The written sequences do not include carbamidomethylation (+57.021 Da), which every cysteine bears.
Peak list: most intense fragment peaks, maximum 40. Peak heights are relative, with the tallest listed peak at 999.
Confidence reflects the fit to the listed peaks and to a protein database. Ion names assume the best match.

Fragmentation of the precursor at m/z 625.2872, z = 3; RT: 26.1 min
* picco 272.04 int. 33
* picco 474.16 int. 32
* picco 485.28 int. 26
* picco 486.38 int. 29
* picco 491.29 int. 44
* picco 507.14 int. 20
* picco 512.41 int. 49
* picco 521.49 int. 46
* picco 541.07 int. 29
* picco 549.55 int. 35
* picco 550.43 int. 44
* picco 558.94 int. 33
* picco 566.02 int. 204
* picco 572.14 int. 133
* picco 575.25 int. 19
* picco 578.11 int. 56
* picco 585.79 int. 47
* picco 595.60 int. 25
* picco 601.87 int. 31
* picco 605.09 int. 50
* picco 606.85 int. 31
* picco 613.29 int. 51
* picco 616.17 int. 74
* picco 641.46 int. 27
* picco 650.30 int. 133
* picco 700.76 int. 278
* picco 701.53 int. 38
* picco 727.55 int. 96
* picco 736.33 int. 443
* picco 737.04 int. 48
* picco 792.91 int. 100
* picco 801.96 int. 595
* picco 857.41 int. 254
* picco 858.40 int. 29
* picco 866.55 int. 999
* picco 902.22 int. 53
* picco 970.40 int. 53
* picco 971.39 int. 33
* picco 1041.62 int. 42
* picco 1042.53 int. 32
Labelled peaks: 486.38 (y4+); 585.79 (y10++); 700.76 (y12++ +TE); 736.33 (y13++ +A); 801.96 (y14++ +M); 866.55 (y15++ +E); 902.22 (y16++ +A); 272.04 (b3+ +AAE); 474.16 (b5+ +MA); 575.25 (b6+ +T); 727.55 (y13-H2O++); 792.91 (y14-H2O++); 857.41 (y15-H2O++); 572.14 (y15-H2O+++); 650.30 (y11++ or b12-H2O++)
Putative IDs: {"AAEMATEQLEENAAHMK": 0.99}
PTMs: none
Calculated monoisotopic mass: 1872.8346 Da
Explained intensity: 74%
Backbone bonds with an ion: 8 of 16
Observed mass: 1872.840 Da
Order not fixed by the main ion series: Q8-A13, A14-K17

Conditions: The study covers Acetobacterium wieringae and Anaerotignum neopropionicum DSM 3847. Conditions of this sample: strain: Acetobacterium wieringae strain JM + Anaerotignum neopropionicum DSM 3847; material: cell pellet; treatment: carbon monoxide with 20 mM acetate; medium: basal medium with 1 mM formate, 0.1 g/L yeast extract, 20 mM acetate, CO/N2/CO2 (50:30:20) headspace; time: day 15; extract: SDS lysate, in-gel trypsin digest; fraction: gel slice 1. Cleavage enzyme: trypsin. Spectra were acquired by CID fragmentation; the instrument was LTQ Orbitrap. Fragment tolerance: 0.5 m/z.